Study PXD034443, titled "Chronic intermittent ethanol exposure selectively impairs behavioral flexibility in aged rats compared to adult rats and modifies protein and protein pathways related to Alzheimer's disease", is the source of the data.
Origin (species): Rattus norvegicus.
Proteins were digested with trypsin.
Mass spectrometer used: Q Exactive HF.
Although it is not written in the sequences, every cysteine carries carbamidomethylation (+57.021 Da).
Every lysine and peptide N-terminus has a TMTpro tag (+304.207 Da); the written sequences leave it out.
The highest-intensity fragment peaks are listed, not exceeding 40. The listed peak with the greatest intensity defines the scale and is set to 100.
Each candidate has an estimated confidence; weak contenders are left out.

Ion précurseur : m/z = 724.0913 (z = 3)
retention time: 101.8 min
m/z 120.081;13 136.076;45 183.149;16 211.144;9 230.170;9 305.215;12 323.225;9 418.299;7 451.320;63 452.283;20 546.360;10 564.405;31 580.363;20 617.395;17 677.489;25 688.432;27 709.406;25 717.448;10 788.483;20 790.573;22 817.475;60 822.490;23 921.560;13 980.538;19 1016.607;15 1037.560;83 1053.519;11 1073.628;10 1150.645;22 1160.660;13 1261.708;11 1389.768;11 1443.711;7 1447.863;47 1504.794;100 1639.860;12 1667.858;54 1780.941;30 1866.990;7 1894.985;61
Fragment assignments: 136.076 = Y immonium; 305.215 = whole tag; 418.299 = b1; 451.320 = y1; 546.360 = b2; 580.363 = y2; 617.395 = b3; 688.432 = b4; 709.406 = y3; 817.475 = b5; 822.490 = y4; 921.560 = y5; 980.538 = b6; 1037.560 = b7; 1150.645 = b8
Leading candidate: IQAAEYGLVVLEEK
Probability: 99%
Mods: only the fixed ones
Formula: C87[13C]14H166N18[15N]4O29
Calculated mass: 2169.2542 Da
Precursor mass error: -1.0 ppm
Share of listed intensity explained: 44%
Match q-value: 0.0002
Measured neutral mass: 2169.252 Da